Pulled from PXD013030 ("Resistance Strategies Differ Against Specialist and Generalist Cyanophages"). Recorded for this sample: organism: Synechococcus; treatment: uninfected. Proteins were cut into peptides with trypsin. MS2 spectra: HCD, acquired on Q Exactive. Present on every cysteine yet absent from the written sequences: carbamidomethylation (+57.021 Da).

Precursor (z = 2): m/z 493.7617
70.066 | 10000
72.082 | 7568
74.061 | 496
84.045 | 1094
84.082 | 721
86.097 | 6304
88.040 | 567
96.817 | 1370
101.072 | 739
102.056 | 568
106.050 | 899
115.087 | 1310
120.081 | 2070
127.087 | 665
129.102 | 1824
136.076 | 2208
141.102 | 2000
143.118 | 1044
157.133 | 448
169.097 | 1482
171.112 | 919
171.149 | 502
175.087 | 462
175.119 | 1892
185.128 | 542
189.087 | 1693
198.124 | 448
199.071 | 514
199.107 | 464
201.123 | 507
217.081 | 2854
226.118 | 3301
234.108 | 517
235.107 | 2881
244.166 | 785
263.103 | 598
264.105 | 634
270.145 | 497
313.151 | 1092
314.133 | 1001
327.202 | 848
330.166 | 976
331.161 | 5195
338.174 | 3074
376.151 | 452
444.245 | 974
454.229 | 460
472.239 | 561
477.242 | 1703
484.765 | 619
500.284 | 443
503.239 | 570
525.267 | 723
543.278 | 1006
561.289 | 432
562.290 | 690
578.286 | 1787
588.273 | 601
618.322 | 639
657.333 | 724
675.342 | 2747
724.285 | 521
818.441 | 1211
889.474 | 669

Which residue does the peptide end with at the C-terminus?
Serine, i.e. S.

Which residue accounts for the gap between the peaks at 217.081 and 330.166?
The gap is 113.085, which matches leucine or isoleucine (L/I), residue mass 113.084.

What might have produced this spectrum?
1) SELAAALPQS [99%]

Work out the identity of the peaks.
70.066 is immonium P; 84.045 is immonium E-H2O; 86.097 is immonium L/I; 88.040 is y1-H2O; 101.072 is immonium Q; 102.056 is immonium E; 106.050 is y1; 189.087 is a2; 199.071 is b2-H2O; 217.081 is b2; 234.108 is y2; 313.151 is y3-H2O; 314.133 is y3-NH3; 327.202 is internal LAAA; 330.166 is b3; 331.161 is y3; 444.245 is y4; 454.229 is b5-H2O; 472.239 is b5; 525.267 is b6-H2O; 543.278 is b6

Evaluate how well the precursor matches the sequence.
That is an error of +0.8 ppm, since the calculated m/z is 493.7613.

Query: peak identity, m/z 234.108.
At m/z 234.108: y2, corresponding to the last 2 residues (QS), charge 1+.